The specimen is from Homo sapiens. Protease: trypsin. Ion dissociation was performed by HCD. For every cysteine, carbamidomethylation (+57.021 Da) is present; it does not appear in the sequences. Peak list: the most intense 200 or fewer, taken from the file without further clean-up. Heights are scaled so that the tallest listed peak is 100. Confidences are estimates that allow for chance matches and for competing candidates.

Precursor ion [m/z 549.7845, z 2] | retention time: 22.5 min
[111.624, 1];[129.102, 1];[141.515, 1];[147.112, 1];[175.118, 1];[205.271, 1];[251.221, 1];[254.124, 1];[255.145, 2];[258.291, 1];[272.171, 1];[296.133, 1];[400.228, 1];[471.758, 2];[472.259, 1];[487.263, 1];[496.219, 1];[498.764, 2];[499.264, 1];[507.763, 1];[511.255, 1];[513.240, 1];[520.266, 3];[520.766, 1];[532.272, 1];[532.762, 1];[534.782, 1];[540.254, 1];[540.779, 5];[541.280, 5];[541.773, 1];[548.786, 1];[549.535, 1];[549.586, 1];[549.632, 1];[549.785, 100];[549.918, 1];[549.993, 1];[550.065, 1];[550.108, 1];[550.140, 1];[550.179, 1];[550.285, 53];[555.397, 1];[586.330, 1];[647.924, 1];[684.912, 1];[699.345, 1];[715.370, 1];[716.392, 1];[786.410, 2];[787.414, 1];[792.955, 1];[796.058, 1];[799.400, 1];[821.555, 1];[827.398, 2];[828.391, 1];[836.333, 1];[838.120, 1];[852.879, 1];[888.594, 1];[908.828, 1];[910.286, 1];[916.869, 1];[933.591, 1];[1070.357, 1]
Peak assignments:
parent^2+: 549.785
parent-18^2+: 540.779
parent-18^2+ M+1: 541.280
y8^2+: 471.758
y7: 786.410
y2-17: 255.145
b7: 827.398
y5: 586.330
y8^2+ M+1: 472.259
y6: 715.370
y4: 487.263
y1: 175.118
y7 M+1: 787.414
b4: 513.240
b6: 699.345
b2-17: 296.133
y2: 272.171
a7: 799.400
b4-17: 496.219
y3: 400.228
Interpretation: [+42.0106]-NRAEVSQPR
Confidence: 99%
Mods: acetylation on the N-terminus
Calculated mass: 1097.5578 Da
Error: -3.0 ppm
Share of listed intensity explained: 62%
Protein match: Ubiquitin-like modifier-activating enzyme 1 (UBA1, P22314)
Residues: 126-134